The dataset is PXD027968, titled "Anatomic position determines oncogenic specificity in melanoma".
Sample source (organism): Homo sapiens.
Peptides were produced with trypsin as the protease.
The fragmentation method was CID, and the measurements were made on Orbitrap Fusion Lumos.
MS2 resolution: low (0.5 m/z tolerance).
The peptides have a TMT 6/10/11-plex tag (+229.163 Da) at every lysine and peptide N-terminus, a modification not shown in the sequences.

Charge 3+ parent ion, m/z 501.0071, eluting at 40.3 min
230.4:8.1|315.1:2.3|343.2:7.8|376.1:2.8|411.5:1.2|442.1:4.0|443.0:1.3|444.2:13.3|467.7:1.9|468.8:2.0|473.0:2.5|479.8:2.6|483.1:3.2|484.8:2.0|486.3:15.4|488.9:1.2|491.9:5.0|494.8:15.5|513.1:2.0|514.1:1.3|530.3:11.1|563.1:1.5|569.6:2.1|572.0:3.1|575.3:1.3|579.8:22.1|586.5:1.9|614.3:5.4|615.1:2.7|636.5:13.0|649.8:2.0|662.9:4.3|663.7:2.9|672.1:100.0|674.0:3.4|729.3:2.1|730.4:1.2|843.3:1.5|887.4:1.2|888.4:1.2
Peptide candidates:
1. LVATPGKK	secure
Modifications: only the fixed ones
Molecular formula: C61[13C]12H128N13[15N]3O16
Calculated mass: 1500.0008 Da
Share of listed intensity explained: 32%
Bond coverage: 5 of 7
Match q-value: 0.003
Protein: Nucleolin (NCL, P19338)
Residues: 118-125
Protein's organism: Homo sapiens
Measured neutral mass: 1499.999 Da
Peptide ends: one end was not made by the enzyme
Fragment ions: a1 = 315.1, b1 = 343.2, y1 = 376.1, b2 = 442.1, b2 isotope = 443.0, y4++ = 444.2, y5++ = 494.8, b3 = 513.1, y6++ = 530.3, y7++ = 579.8, b4 = 614.3, b4 isotope = 615.1